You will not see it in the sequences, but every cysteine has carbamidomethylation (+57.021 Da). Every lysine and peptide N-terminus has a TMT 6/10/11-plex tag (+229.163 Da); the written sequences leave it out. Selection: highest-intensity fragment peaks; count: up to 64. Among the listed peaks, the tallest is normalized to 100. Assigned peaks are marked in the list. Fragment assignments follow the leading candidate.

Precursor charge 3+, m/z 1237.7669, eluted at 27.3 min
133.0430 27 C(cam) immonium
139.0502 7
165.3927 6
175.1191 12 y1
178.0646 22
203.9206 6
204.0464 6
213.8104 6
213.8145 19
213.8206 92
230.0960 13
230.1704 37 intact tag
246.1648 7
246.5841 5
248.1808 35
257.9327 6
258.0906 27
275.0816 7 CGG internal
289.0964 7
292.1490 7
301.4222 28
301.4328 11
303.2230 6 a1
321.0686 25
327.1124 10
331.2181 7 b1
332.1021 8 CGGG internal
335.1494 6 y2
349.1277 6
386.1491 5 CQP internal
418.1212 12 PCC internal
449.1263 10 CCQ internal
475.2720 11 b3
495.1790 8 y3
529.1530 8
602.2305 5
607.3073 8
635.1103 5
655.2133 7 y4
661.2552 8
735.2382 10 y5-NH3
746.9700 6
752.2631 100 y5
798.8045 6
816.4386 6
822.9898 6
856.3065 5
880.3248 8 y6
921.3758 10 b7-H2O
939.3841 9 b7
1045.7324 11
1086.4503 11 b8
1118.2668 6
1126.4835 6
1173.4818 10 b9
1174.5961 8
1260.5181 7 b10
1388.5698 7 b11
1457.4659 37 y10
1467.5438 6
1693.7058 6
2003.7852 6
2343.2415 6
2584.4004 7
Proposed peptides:
* TGSCCGSFSSQSCGGGCCQPCCCQPCCCR (firm)
Modifications: only the fixed ones
Chemical formula: C132[13C]4H216N47[15N]O52S11
Explained intensity: 44%
Backbone bonds with an ion: 14 of 28
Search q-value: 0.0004
Organism: Mus musculus

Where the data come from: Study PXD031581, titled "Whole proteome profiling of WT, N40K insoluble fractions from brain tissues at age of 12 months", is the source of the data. The specimen is from Mus musculus. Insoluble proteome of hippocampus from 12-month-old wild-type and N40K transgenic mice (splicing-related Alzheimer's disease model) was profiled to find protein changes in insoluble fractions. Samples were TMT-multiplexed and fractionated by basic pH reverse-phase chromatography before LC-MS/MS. Recorded for this sample: run type: fraction series; material: hippocampus; time: 12 months of age; extract: RIPA-insoluble fraction (8 M urea, 2% SDS); tmt mix: wild type and N40K transgenic; fraction: 30. Digested with trypsin. Spectra were acquired by HCD fragmentation; the instrument was Q Exactive HF.